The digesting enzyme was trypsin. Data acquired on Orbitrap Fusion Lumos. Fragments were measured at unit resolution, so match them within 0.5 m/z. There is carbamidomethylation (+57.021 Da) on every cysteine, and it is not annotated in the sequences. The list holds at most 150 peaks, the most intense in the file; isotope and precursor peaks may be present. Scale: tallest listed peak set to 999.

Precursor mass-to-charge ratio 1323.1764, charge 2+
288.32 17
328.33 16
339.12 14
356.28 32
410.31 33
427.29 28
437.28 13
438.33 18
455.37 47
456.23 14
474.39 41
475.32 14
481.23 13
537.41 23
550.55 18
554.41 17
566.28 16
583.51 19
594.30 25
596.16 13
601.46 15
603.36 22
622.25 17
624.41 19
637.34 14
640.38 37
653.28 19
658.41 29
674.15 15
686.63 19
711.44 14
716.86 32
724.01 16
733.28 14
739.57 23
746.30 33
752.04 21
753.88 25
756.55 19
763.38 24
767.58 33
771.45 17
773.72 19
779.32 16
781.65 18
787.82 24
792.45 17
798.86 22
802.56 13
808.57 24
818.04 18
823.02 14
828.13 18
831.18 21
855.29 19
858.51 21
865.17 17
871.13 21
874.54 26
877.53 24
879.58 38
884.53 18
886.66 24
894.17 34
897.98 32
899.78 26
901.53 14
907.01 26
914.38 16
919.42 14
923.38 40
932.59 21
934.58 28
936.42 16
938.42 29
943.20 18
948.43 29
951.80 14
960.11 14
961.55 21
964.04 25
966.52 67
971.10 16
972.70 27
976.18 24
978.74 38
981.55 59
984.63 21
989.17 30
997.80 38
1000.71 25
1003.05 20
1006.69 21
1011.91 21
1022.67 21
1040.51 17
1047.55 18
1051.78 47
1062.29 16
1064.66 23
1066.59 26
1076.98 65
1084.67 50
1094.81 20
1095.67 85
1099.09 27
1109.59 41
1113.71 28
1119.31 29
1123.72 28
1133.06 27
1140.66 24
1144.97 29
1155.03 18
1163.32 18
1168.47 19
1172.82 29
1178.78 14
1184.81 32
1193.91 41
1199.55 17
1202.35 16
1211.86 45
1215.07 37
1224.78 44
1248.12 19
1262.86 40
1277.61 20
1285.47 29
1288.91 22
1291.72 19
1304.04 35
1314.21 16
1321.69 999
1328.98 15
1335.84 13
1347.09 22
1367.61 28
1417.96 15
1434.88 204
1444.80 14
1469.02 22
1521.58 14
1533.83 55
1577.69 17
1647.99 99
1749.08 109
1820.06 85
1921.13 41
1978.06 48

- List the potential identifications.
  VNAGLVGGGTATNVIPEESYIEGELR (0.98)

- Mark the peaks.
  y12: 1434.88
y15: 1749.08
y14: 1647.99
y9: 1095.67
y16: 1820.06
y8: 966.52
b12-17: 981.55
y13: 1533.83
y18: 1978.06
b5: 455.37
b14: 1211.86
y10: 1224.78
y17: 1921.13
y4: 474.39
y13^2+: 767.58
b10-18: 808.57
b6-17: 537.41
y5: 603.36
a7: 583.51
b5-17: 438.33
y2: 288.32
b6: 554.41
p-18^2+: 1314.21
y12-17: 1417.96
b5 M+1: 456.23
y4 M+1: 475.32
b5-18: 437.28

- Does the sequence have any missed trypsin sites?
  No, none.